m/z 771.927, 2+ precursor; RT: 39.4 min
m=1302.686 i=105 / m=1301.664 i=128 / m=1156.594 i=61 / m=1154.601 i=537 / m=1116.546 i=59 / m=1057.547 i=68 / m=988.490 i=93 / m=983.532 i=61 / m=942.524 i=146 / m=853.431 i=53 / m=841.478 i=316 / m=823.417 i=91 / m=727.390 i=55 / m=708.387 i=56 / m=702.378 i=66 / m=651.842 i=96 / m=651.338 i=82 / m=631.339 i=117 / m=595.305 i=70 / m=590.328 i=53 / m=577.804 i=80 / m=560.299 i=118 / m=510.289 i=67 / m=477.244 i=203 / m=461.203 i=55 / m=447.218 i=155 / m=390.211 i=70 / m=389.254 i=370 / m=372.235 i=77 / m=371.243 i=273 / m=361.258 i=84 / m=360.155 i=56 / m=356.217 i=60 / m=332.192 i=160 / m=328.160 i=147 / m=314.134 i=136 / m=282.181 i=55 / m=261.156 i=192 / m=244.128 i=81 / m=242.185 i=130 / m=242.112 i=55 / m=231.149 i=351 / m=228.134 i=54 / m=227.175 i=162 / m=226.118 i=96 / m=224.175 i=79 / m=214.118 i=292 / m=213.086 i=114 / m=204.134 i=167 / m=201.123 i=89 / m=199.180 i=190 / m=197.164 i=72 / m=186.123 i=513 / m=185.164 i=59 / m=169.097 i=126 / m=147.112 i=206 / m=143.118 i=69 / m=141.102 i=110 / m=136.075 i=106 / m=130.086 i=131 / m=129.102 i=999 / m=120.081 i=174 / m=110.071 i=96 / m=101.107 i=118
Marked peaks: a1 = 101.107, imm(F) = 120.081, y1-H2O = 129.102, y1-NH3 = 130.086, y1 = 147.112, internal-PD = 213.086, b2-H2O = 224.175, b2 = 242.185, y2-NH3 = 244.128, y2 = 261.156, internal-PLA = 282.181, internal-PDT = 314.134, y3 = 332.192, internal-FPD = 360.155, a3 = 361.258, b3-H2O = 371.243, b3 = 389.254, y4 = 447.218, internal-FPDT = 461.203, internal-PLALD = 510.289, y5 = 560.299, y11++ = 577.804, internal-PDTPLA = 595.305, y6 = 631.339, y12++ = 651.338, y12++ isotope = 651.842, b6 = 702.378, y7-NH3 = 727.390, y8 = 841.478, y9 = 942.524, y10 = 1057.547, y11 = 1154.601, y12 = 1301.664
Proposed sequence: KLFPDTPLALDANK (firm, 99%)
PTMs: none
Chemical formula: C71H115N17O21
Bonds covered: 11 of 13
Taxon: Homo sapiens
Measured neutral mass: 1541.839 Da
Order taken from the database: K1-L2, P7-L8

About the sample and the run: Derived from Homo sapiens. Conditions of this sample: run type: fraction series; strain: HCCLM3; material: cells; health: hepatocellular carcinoma; method: Q Exactive, data-dependent LC-MS/MS. Fragment ions were generated by HCD.